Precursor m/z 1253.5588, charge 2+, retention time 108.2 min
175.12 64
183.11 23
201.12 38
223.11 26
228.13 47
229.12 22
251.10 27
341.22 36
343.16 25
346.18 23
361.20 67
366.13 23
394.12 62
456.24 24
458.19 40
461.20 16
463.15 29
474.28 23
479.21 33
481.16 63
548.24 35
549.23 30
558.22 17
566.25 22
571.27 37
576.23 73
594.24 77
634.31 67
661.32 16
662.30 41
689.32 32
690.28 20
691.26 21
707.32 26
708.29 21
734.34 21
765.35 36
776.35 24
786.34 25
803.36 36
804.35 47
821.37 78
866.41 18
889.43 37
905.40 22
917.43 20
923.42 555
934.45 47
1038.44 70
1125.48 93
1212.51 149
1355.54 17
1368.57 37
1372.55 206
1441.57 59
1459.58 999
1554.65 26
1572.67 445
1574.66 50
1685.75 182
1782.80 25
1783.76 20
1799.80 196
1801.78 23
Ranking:
  LSYDDLNLISC[Carbamidomethyl]SSDGTMC[Carbamidomethyl]IWR (0.99)
Matched intensity: 89%
Bond coverage: 18 of 20
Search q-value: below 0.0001
From protein: Autophagy-related protein 16 domain-containing protein (g.23178, A0A1B6H368)
Precursor neutral mass: 2505.103 Da
Peak labels:
175.12 64 y1
183.11 23 b2-H2O
201.12 38 b2
223.11 26 internal-SY-CO
228.13 47 internal-LN
229.12 22 internal-DL
251.10 27 internal-SY
341.22 36 internal-LNL
343.16 25 internal-DLN
346.18 23 b3-H2O
361.20 67 y2
366.13 23 internal-SYD
394.12 62 internal-YDD
456.24 24 internal-DLNL
458.19 40 internal-DDLN
461.20 16 b4-H2O
463.15 29 n/a
474.28 23 y3
479.21 33 b4
481.16 63 internal-SYDD
548.24 35 n/a
549.23 30 n/a
558.22 17 n/a
566.25 22 a5
571.27 37 n/a
576.23 73 b5-H2O
594.24 77 b5
634.31 67 y4
661.32 16 n/a
662.30 41 n/a
689.32 32 b6-H2O
690.28 20 n/a
691.26 21 n/a
707.32 26 b6
708.29 21 n/a
734.34 21 n/a
765.35 36 y5
776.35 24 n/a
786.34 25 n/a
803.36 36 b7-H2O
804.35 47 b7-NH3
821.37 78 b7
866.41 18 y6
889.43 37 n/a
905.40 22 y7-H2O
917.43 20 b8-NH3
923.42 555 y7
934.45 47 b8
1038.44 70 y8
1125.48 93 y9
1212.51 149 y10
1355.54 17 n/a
1368.57 37 n/a
1372.55 206 y11
1441.57 59 y12-H2O
1459.58 999 y12
1554.65 26 y13-H2O
1572.67 445 y13
1574.66 50 n/a
1685.75 182 y14
1782.80 25 n/a
1783.76 20 n/a
1799.80 196 y15
1801.78 23 n/a

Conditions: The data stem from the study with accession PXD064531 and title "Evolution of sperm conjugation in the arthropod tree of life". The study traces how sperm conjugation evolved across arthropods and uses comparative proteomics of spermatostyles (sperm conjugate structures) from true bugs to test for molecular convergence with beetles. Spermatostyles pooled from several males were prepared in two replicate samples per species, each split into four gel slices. Experimental condition: organism: Cuerna striata; material: spermatostyles (pooled from several males); extract: SDS-PAGE gel slice, in-gel tryptic digest; fraction: gel slice 2. Digestion enzyme: trypsin. The instrument used was Orbitrap Fusion Lumos.